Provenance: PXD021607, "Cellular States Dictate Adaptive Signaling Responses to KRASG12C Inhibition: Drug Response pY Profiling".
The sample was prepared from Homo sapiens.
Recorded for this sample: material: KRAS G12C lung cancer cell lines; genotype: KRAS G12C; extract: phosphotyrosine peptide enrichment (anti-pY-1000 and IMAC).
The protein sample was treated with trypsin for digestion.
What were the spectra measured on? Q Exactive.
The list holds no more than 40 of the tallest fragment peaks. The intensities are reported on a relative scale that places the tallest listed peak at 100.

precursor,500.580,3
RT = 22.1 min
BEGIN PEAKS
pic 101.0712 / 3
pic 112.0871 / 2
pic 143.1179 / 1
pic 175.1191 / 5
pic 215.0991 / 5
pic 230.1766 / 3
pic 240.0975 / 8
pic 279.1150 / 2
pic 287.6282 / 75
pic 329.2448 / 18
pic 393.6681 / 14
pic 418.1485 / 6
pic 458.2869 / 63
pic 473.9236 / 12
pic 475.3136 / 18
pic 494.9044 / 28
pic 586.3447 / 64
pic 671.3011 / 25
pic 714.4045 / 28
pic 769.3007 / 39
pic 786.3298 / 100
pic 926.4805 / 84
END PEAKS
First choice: (tmt)-VEQQPDY(ph)RR, 0.99
Chemical formula: C58[13C]4H100N18[15N]O22P
Explained intensity: 87%
Bond coverage: 6 of 8
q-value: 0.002
From protein: Afadin (AFDN, P55196)
Position in protein: 578-586
Protein's organism: Homo sapiens
Matched peaks:
* 175.1191 = y1 +R
* 287.6282 = y3^2 +Y(ph)R
* 786.3298 = y5 +PD
* 393.6681 = y5^2
* 329.2448 = b1 +(tmt)-V
* 458.2869 = b2 +E
* 586.3447 = b3 +Q
* 714.4045 = b4 +Q
* 926.4805 = b6 +PD
* 279.1150 = y3-NH3^2
* 769.3007 = y5-NH3
* 494.9044 = precursor-NH3^3
* 101.0712 = immonium Q
* 112.0871 = immonium R-NH3